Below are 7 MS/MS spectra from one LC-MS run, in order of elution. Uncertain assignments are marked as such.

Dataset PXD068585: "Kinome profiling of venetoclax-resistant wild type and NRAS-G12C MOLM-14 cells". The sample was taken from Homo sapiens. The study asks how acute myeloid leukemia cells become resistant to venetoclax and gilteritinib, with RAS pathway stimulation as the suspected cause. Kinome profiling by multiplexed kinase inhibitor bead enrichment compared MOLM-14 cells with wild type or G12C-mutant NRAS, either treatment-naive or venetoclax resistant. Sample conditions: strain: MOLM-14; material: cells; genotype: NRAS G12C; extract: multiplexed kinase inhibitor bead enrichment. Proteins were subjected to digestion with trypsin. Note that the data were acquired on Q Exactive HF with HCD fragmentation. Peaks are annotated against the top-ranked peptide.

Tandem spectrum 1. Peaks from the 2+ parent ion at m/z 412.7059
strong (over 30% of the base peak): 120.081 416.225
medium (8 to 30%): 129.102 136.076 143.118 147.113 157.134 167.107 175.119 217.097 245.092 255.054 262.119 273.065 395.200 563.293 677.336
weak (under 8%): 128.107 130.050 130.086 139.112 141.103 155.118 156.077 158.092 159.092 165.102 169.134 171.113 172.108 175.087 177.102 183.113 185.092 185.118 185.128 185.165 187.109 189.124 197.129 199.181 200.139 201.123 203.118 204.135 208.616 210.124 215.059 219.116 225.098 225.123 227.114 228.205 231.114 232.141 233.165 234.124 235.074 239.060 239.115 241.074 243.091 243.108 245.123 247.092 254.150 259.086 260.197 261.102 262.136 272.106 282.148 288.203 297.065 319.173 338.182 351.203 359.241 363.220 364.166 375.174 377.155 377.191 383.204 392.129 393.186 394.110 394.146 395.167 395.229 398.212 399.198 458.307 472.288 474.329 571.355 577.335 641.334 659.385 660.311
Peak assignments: 175.119 [y1 +R], 232.141 [y2 +G], 319.173 [y3 +S], 416.225 [y4 +P], 208.616 [y4++], 563.293 [y5 +F], 282.148 [y5++], 677.336 [y6 +N], 262.119 [b2 +FN], 158.092 [y1-NH3], 398.212 [y4-H2O], 399.198 [y4-NH3], 660.311 [y6-NH3], 245.092 [b2-NH3], 234.124 [a2], 185.092 [int(PS)], 120.081 [immonium F]
Proposed sequence: FNFPSGR - 0.99
Calculated monoisotopic mass: 823.3977 Da
Observed mass: 823.397 Da

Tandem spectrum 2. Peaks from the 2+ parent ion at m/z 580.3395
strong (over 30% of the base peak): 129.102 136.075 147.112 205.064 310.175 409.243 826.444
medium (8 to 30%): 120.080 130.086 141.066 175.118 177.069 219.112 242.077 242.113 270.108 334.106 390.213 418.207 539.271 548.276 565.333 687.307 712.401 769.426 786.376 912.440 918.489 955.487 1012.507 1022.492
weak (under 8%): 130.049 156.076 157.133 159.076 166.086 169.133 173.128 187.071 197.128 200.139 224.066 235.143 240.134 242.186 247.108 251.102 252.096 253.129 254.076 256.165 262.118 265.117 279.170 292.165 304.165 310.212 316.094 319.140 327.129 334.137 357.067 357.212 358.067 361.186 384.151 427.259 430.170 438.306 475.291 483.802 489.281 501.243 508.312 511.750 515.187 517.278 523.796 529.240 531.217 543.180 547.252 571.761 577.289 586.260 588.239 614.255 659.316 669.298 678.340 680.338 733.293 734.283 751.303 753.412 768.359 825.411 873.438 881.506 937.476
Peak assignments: 166.086 [y1 +F], 279.170 [y2 +L], 475.291 [y4 +PV], 918.489 [y8], 523.796 [y9++ +K], 242.186 [b2 +LK], 357.212 [b3 +D], 881.506 [b8], 489.281 [b9-NH3++], 120.080 [immonium F]
Proposed sequence: LKDAEKPVLF - 0.50; else another sequence or form - 0.50
Observed mass: 1158.664 Da

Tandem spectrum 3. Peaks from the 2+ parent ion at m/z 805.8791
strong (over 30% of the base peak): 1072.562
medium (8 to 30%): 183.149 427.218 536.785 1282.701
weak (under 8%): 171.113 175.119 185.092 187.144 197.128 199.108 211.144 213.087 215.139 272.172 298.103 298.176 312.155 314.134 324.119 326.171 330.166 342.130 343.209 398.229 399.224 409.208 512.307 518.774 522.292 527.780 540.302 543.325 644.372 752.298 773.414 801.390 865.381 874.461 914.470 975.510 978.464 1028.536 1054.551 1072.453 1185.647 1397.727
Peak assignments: 175.119 [y1 +R], 752.298 [y6], 865.381 [y7 +L], 978.464 [y8 +I], 801.390 [y7-CH4SO], 914.470 [y8-CH4SO]
Proposed sequence: ISDMSVILSM[+15.9949]DNNR - 0.70; else another sequence or form - 0.30
Observed mass: 1609.744 Da

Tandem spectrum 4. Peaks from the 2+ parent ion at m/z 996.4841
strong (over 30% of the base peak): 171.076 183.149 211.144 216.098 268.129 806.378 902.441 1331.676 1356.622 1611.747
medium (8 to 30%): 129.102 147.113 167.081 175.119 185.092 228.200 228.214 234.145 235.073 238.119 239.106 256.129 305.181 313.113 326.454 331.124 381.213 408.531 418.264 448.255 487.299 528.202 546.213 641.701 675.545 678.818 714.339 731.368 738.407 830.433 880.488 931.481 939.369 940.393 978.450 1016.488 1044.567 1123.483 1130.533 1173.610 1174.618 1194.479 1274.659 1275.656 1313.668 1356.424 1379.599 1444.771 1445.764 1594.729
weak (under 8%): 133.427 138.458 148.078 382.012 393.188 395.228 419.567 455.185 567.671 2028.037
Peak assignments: 147.113 [y1 +K], 234.145 [y2 +S], 305.181 [y3 +A], 418.264 [y4 +L], 902.441 [y8], 1016.488 [y9 +N], 1130.533 [y10 +N], 1356.622 [y12 +PE], 678.818 [y12++], 714.339 [y13++ +A], 1611.747 [y15 +PS], 806.378 [y15++], 171.076 [b1 +[+42.0106]-Q], 268.129 [b2 +P], 381.213 [b3 +L], 129.102 [y1-H2O], 1594.729 [y15-NH3], 167.081 [int(PS-H2O)], 183.149 [int(PL-CO)], 185.092 [int(PS)], 211.144 [int(PL)], 238.119 [int(PSA-H2O)], 256.129 [int(PSA)], 395.228 [int(PLPS)], 455.185 [int(PENN)]
Proposed sequence: [+42.0106]-QPLPSAPENNPEEELASK - 0.90
Calculated monoisotopic mass: 1990.9484 Da
Observed mass: 1990.954 Da

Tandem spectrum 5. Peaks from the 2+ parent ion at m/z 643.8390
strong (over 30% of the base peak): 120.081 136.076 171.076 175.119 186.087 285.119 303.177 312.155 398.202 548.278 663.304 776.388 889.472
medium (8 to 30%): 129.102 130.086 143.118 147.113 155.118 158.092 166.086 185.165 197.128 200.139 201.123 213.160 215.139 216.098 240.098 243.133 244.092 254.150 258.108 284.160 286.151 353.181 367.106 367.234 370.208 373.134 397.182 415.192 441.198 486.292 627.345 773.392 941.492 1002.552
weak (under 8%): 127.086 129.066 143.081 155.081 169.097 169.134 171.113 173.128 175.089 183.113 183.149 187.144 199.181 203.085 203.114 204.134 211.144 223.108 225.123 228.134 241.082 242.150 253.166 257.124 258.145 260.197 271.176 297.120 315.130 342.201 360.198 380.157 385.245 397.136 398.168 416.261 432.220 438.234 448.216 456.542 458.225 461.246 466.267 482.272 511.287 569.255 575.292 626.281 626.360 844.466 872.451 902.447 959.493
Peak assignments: 175.119 [y1 +R], 303.177 [y2 +Q], 360.198 [y3 +G], 461.246 [y4 +T], 548.278 [y5 +S], 663.304 [y6 +D], 776.388 [y7 +I], 889.472 [y8 +L], 1002.552 [y9 +L], 171.076 [b2 +[+42.0106]-GA], 285.119 [b3 +N], 398.202 [b4 +L], 511.287 [b5 +L], 158.092 [y1-NH3], 286.151 [y2-NH3], 872.451 [y8-NH3], 143.081 [a2], 257.124 [a3], 370.208 [a4], 186.087 [int(AN)], 200.139 [int(NL-CO)], 228.134 [int(NL)], 342.201 [int(LID)]
Proposed sequence: [+42.0106]-GANLLIDSTGQR - 0.90
Calculated monoisotopic mass: 1285.6626 Da
Observed mass: 1285.663 Da

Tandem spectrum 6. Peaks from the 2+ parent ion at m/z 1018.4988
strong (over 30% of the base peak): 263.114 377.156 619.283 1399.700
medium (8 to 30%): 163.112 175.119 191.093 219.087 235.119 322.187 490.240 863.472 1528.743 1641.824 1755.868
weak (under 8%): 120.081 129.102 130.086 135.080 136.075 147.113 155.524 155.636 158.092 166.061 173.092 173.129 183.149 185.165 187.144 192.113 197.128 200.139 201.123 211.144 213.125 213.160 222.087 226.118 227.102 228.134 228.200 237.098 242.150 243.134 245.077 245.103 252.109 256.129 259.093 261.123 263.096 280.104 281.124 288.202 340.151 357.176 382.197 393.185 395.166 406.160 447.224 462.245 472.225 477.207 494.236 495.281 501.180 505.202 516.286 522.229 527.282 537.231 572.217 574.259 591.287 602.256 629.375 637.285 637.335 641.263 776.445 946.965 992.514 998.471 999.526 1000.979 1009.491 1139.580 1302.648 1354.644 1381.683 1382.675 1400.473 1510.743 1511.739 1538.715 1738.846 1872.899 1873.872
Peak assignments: 175.119 [y1 +R], 288.202 [y2 +L], 516.286 [y4 +NN], 629.375 [y5 +I], 776.445 [y6 +F], 863.472 [y7 +S], 992.514 [y8 +E], 1139.580 [y9 +F], 1302.648 [y10 +Y], 1399.700 [y11 +P], 1528.743 [y12 +E], 1641.824 [y13 +L], 1755.868 [y14 +N], 946.965 [y15++ +H], 281.124 [b2 +[+42.0106]-TH], 395.166 [b3 +N], 158.092 [y1-NH3], 1381.683 [y11-H2O], 1382.675 [y11-NH3], 1510.743 [y12-H2O], 1738.846 [y14-NH3], 263.114 [b2-H2O], 377.156 [b3-H2O], 490.240 [b4-H2O], 619.283 [b5-H2O], 1009.491 [parent-H2O++], 200.139 [int(NL-CO)], 227.102 [int(EP)], 228.134 [int(NL)], 243.134 [int(LE)], 252.109 [int(HN)], 261.123 [int(PY)], 357.176 [int(NLE)], 494.236 [int(HNLE)], 537.231 [int(EPYF)], 120.081 [immonium F], 136.075 [immonium Y], 1511.739 [y12-H2O 13C]
Proposed sequence: [+42.0106]-THNLEPYFESFINNLR - 0.90
Calculated monoisotopic mass: 2034.9799 Da
Observed mass: 2034.983 Da

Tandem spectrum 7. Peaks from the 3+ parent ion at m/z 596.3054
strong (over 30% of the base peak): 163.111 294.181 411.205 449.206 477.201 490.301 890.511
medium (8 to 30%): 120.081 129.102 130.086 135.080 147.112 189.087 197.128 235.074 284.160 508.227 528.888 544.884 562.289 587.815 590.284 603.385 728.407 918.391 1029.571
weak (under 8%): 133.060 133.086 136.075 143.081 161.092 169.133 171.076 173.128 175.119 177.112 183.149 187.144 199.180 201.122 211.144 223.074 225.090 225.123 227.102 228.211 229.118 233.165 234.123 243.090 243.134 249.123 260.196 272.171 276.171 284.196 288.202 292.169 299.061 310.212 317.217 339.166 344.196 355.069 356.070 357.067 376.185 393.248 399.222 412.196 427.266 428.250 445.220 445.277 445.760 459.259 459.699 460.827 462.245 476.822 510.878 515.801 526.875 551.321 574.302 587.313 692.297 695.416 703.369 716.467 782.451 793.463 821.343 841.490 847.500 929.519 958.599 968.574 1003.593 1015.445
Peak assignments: 175.119 [y1 +R], 272.171 [y2 +P], 462.245 [y3 +W[+3.9949]], 692.297 [y5 +DD], 821.343 [y6 +E], 918.391 [y7 +P], 459.699 [y7++], 1015.445 [y8 +P], 508.227 [y8++], 376.185 [b3 +IFD], 445.220 [y3-NH3], 233.165 [a2], 120.081 [immonium F]
Proposed sequence: IFDLIGLPPEDDW[+3.9949]PR - 0.40; else another sequence or form - 0.60
Observed mass: 1785.894 Da